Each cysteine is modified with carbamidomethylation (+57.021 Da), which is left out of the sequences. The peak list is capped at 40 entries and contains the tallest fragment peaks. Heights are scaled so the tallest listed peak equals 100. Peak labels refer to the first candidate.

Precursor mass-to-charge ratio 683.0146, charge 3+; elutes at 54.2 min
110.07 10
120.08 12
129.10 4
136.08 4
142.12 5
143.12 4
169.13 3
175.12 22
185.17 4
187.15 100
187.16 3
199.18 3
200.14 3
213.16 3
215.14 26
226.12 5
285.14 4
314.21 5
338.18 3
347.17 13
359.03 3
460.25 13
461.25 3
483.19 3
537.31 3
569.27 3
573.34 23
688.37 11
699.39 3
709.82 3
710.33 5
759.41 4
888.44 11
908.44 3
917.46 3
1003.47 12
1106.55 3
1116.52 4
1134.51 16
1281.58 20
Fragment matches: 175.12 = y1 | 347.17 = y3 | 460.25 = y4 | 573.34 = y5 | 688.37 = y6 | 759.41 = y7 | 888.44 = y8 | 1003.47 = y9 | 1134.51 = y10 | 1281.58 = y11 | 709.82 = y12^2+ | 215.14 = b2 | 314.21 = b3 | 908.44 = y16-NH3^2+ | 187.15 = a2 | 185.17 = internal IV-CO | 213.16 = internal IV | 285.14 = internal HF | 110.07 = immonium H | 120.08 = immonium F
ID: TIVLTTHFMDEADLLGDR
Posterior probability: 0.99
Alternatives: none
Modifications: none | Elemental formula: C89H143N23O30S | Calculated monoisotopic mass: 2046.0092 Da | Share of listed intensity explained: 82% | Backbone bonds with an ion: 13 of 17 | From protein: Phospholipid-transporting ATPase ABCA3 (ABCA3, Q99758) | Location: 715-732 | Precursor neutral mass: 2046.022 Da | Order taken from the database: T1-I2, L4-T6, G16-D17

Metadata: The sample analysed here came from Homo sapiens. Digested with trypsin. The data were collected using HCD fragmentation.